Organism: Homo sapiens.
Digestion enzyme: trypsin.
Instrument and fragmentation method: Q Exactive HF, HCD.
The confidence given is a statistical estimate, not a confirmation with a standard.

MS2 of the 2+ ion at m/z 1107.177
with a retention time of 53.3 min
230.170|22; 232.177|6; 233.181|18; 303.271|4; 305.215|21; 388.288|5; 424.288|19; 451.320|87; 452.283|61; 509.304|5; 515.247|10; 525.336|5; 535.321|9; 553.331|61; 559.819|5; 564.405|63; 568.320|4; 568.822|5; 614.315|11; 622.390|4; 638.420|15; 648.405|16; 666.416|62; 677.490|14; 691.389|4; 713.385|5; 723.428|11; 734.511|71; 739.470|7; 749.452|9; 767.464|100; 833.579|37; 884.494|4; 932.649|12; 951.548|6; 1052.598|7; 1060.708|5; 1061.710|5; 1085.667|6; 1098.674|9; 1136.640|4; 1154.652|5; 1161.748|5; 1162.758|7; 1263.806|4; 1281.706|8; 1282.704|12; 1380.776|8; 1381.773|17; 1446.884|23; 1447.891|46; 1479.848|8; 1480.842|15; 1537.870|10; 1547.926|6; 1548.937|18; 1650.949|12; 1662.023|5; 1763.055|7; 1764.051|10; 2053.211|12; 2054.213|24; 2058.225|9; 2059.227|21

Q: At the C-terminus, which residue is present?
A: Lysine, K.

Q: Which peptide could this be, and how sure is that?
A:
* (tmtpro)-FTITPSTTQVVGILK(tmtpro) [0.99]

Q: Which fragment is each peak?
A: 767.464 [b4] | 451.320 [y1] | 734.511 [y4] | 564.405 [y2] | 666.416 [b3] | 452.283 [b1] | 553.331 [b2] | 833.579 [y5] | 1446.884 [y11] | 305.215 [whole tag] | 424.288 [a1] | 648.405 [b3-H2O] | 638.420 [a3] | 677.490 [y3] | 1282.704 [b9 isotope] | 932.649 [y6] | 614.315 [PSTTQV internal] | 515.247 [PSTTQ internal] | 749.452 [b4-H2O] | 535.321 [b2-H2O] | 1281.706 [b9] | 1380.776 [b10] | 1479.848 [b11] | 1162.758 [y8 isotope] | 739.470 [a4] | 1052.598 [b7] | 1547.926 [y12] | 951.548 [b6] | 1061.710 [y7 isotope] | 1060.708 [y7] | 1161.748 [y8] | 525.336 [a2]

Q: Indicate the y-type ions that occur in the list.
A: y1, y2, y3, y4, y5, y6, y7, y8, y11 and y12.

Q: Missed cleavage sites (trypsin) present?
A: There are none.

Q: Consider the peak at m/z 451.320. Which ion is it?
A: m/z 451.320: y1, the last residue (K), charge 1+.

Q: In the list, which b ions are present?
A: b1, b2, b3, b4, b6, b7, b9, b10 and b11.